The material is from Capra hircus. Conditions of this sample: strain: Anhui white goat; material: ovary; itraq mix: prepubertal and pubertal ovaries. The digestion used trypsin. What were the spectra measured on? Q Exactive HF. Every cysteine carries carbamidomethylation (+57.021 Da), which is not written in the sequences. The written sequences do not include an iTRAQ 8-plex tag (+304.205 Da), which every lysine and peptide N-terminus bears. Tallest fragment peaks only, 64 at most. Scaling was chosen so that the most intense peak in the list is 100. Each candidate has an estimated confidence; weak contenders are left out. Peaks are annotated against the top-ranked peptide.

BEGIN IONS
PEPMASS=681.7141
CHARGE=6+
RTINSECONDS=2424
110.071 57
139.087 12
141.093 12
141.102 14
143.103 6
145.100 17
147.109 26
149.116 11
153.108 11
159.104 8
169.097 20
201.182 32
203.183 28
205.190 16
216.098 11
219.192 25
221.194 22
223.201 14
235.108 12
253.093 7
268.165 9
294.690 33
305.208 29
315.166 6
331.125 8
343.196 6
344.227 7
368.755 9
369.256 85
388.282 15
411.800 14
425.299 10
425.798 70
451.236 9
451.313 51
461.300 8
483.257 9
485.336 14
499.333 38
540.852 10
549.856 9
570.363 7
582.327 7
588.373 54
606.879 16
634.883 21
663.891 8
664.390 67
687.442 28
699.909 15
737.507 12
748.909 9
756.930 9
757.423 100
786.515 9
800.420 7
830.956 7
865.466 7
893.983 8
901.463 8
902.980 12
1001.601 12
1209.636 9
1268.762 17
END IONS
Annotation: 451.313 [y1], 588.373 [y2], 294.690 [y2^2+], 687.442 [y3], 344.227 [y3^2+], 786.515 [y4], 1001.601 [y6], 1268.762 [y9], 634.883 [y9^2+], 737.507 [b1], 369.256 [b1^2+], 425.798 [b2^2+], 499.333 [b3^2+], 549.856 [b4^2+], 606.879 [b5^2+], 664.390 [b6^2+], 699.909 [b7^2+], 757.423 [b8^2+], 830.956 [b9^2+], 902.980 [b11^2+], 570.363 [y2-H2O], 540.852 [b4-H2O^2+], 748.909 [b8-NH3^2+], 865.466 [b10-H2O^2+], 893.983 [b11-H2O^2+], 141.102 [int(PA-CO)], 169.097 [int(PA)], 216.098 [int(TN)], 235.108 [int(FS)], 253.093 [int(DH)], 268.165 [int(PAV)], 315.166 [int(VSQ)], 331.125 [int(TND)], 483.257 [int(PAVSQ)], 110.071 [H immonium], 305.208 [cleaved tag]
Rank 1: KIFTNDADFSGITNDHKPAVSQVVHK (0.99)
Formula: C155[13C]28H294N48[15N]4O52 | Calculated mass: 4084.2780 Da | Error: -9.1 ppm | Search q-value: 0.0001 | Observed mass: 4084.241 Da | Order taken from the database: S10-G11, I12-K17, P18-V20, S21-Q22